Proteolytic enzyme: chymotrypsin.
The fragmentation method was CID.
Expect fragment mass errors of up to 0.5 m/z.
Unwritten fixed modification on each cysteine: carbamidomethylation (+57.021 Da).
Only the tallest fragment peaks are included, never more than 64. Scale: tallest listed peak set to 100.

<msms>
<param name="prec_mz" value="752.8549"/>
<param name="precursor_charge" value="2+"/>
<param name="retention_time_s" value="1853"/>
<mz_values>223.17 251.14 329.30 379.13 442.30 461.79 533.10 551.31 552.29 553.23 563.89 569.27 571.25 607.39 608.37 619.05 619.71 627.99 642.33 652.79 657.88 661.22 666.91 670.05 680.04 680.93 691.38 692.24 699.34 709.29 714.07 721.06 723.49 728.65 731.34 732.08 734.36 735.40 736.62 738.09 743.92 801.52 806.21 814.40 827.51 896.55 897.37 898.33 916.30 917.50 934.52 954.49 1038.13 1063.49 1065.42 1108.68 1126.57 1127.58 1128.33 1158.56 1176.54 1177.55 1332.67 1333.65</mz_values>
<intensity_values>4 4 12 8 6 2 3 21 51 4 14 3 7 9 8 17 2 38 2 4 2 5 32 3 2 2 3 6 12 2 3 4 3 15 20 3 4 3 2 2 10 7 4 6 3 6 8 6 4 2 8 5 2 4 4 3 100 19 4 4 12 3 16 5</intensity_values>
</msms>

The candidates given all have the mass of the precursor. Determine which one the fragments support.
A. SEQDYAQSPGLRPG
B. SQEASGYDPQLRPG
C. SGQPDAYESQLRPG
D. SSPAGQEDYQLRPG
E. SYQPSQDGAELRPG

Answer: E

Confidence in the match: 99%
Peak assignments: 223.17 (a2); 251.14 (b2); 329.30 (y3); 379.13 (b3); 442.30 (y4); 563.89 (y11^2); 571.25 (y5); 619.05 (y12-18^2); 627.99 (y12^2); 642.33 (y6); 666.91 (b12^2); 691.38 (b6); 699.34 (y7); 743.92 (prec-18^2); 806.21 (b7); 814.40 (y8); 934.52 (b9); 1063.49 (b10); 1126.57 (y11); 1127.58 (y11 13C); 1158.56 (b11-18); 1176.54 (b11); 1177.55 (b11 13C); 1332.67 (b12); 1333.65 (b12 13C)